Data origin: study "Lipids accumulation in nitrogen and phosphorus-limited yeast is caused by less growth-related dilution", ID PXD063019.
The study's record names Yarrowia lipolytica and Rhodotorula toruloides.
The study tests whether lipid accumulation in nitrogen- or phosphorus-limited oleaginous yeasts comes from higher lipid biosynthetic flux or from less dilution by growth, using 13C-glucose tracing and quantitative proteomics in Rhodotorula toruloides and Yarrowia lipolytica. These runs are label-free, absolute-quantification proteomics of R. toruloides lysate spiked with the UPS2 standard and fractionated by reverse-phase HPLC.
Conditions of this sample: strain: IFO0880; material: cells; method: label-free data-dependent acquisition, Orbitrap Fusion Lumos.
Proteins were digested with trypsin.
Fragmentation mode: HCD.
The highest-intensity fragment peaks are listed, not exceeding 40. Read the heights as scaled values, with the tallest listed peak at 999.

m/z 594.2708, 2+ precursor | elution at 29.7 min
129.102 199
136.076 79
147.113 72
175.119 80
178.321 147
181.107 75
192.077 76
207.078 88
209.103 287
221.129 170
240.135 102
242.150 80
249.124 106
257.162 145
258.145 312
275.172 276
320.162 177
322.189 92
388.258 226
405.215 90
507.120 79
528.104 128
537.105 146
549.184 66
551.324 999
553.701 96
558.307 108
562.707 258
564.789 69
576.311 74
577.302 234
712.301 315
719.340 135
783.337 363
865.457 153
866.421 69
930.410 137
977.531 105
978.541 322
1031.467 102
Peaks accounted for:
mz,ion
175.119,y1
712.301,y6
783.337,y7
930.410,y8
1031.467,y9
258.145,b3
405.215,b4
719.340,y7-CH4SO
240.135,b3-H2O
129.102,a2
320.162,internal TFA
Possible sequences:
1. GVTFASEM[Oxidation]SSR [99%]
Theoretical neutral mass: 1186.5288 Da | Precursor error: -1.5 ppm | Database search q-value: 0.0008 | Neutral mass: 1186.527 Da